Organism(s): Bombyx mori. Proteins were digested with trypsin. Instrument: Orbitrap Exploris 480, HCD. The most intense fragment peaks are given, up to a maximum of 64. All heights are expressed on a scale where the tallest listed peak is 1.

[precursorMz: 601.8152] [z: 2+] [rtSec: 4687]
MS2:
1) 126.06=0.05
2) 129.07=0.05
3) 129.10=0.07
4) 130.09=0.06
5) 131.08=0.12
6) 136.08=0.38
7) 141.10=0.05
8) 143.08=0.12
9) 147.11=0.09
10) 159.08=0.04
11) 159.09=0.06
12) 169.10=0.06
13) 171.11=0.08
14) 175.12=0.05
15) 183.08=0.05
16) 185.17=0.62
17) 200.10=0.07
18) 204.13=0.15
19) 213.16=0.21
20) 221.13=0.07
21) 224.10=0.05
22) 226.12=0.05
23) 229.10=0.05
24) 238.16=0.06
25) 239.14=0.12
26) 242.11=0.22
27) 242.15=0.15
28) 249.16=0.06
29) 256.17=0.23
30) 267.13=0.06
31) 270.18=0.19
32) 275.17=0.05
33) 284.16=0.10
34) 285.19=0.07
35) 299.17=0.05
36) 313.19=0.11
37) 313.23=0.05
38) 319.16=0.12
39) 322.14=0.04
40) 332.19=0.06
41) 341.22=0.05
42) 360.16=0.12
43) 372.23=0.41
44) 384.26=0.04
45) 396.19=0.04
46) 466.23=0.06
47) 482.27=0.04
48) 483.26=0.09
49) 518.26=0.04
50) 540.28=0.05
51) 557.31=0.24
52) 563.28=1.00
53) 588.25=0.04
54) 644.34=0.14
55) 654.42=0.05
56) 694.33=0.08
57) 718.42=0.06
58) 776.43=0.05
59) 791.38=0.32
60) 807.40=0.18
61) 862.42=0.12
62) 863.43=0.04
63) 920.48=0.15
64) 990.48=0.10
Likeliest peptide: VLGAAPMPFD(+57.02)K, 70%; or VLGAAPMPFDK(+57.02), 5%
The fragments leave the site open.
Neutral mass: 1201.616 Da
Identified fragments for the first candidate: 563.28 y4; 185.17 a2; 791.38 y6; 213.16 b2; 270.18 b3; 242.15 internal LGA; 319.16 y2; 862.42 y7; 313.19 internal LGAA; 990.48 y9; 147.11 y1; 694.33 y5; 129.10 y1-H2O; 200.10 internal GAA; 466.23 y3; 130.09 y1-NH3; 313.23 a4; 341.22 b4; 396.19 y6 2+